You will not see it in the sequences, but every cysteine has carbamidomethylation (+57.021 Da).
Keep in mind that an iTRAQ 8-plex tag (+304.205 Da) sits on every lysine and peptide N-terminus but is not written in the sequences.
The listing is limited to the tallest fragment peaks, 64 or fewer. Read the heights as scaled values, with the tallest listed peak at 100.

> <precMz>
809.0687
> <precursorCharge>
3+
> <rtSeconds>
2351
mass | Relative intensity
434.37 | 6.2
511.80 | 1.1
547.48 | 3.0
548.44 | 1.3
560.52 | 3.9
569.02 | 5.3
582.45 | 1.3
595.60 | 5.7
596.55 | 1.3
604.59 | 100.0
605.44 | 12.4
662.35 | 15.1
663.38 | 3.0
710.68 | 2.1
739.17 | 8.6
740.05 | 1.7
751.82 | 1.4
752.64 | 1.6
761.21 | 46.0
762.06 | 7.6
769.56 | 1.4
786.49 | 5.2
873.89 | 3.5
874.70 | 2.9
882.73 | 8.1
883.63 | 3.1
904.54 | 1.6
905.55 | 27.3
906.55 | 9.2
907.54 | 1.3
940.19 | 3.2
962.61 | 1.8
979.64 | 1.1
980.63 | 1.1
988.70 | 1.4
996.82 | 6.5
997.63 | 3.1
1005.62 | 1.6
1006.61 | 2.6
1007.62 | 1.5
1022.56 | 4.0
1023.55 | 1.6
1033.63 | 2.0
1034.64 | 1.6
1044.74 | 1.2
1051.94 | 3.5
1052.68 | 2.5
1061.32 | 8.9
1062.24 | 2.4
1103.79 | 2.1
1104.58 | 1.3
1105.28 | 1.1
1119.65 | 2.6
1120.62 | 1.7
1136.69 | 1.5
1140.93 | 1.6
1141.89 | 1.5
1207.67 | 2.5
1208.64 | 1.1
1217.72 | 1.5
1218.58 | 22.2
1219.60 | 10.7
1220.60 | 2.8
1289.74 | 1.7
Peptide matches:
- ELDQDTPDAPPRPTSYYR (near certain, 99%)
Molecular formula: C99[13C]7H161N28[15N]O36
Calculated monoisotopic mass: 2424.1864 Da
Error: -0.9 ppm
Explained intensity: 70%
From protein: RCG56048 (Brpf1, A6IBQ0)
Peak identities: 786.49 y6, 1136.69 y9, 569.02 y9²⁺, 1207.67 y10, 604.59 y10²⁺, 710.68 y12²⁺, 761.21 y13²⁺, 882.73 y15²⁺, 940.19 y16²⁺, 996.82 y17²⁺, 434.37 b1, 547.48 b2, 905.55 b5, 1006.61 b6, 1103.79 b7, 1218.58 b8, 1289.74 b9, 1022.56 y8-NH3, 1119.65 y9-NH3, 548.44 b2 iso1, 906.55 b5 iso1, 1007.62 b6 iso1, 1023.55 y8-NH3 iso1, 1120.62 y9-NH3 iso1, 1208.64 y10 iso1, 1219.60 b8 iso1

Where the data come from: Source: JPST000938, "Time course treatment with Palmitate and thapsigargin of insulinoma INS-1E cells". Derived from Rattus rattus. Sample details: material: INS-1E insulinoma cells; strain: INS-1E. Protease for the digest: trypsin. MS2 spectra: CID, acquired on LTQ Orbitrap Velos. Fragments were measured at unit resolution, so match them within 0.5 m/z.